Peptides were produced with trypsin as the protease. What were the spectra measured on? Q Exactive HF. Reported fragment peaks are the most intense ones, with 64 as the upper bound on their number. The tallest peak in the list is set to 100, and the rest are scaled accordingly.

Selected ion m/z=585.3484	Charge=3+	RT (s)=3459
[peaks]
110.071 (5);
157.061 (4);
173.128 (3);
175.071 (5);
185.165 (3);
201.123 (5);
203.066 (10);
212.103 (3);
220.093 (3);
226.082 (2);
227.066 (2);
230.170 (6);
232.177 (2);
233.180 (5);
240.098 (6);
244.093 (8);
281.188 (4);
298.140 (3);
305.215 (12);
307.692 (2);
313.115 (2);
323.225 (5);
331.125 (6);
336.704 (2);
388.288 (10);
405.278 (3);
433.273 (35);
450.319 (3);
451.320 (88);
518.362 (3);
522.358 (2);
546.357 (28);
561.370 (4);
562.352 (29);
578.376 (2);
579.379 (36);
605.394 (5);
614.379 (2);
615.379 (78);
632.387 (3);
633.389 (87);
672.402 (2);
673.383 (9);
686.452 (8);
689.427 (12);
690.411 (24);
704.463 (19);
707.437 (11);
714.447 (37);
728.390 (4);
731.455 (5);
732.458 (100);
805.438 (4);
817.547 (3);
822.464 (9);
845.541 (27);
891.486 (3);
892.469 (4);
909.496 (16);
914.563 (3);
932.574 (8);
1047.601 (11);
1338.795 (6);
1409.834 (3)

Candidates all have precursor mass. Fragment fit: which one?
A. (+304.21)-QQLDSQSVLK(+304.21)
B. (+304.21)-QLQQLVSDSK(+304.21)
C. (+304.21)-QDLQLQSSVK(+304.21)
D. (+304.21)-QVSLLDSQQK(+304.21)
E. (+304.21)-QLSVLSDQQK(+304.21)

E: (+304.21)-QLSVLSDQQK(+304.21). Matched fragment ions of the b and y series: 2 for A, 3 for B, 2 for C, 8 for D and 12 for E.

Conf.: 0.99
Peak identities: 451.320 (y1), 579.379 (y2), 707.437 (y3), 822.464 (y4), 909.496 (y5), 433.273 (b1), 546.357 (b2), 633.389 (b3), 732.458 (b4), 845.541 (b5), 932.574 (b6), 1047.601 (b7), 561.370 (y2-H2O), 562.352 (y2-NH3), 689.427 (y3-H2O), 690.411 (y3-NH3), 805.438 (y4-NH3), 891.486 (y5-H2O), 892.469 (y5-NH3), 615.379 (b3-H2O), 714.447 (b4-H2O), 914.563 (b6-H2O), 405.278 (a1), 518.362 (a2), 605.394 (a3), 704.463 (a4), 817.547 (a5), 173.128 (int LS-CO), 175.071 (int SD-CO), 201.123 (int LS), 203.066 (int SD), 244.093 (int DQ), 313.115 (int SDQ-H2O), 331.125 (int SDQ), 305.215 (cleaved tag)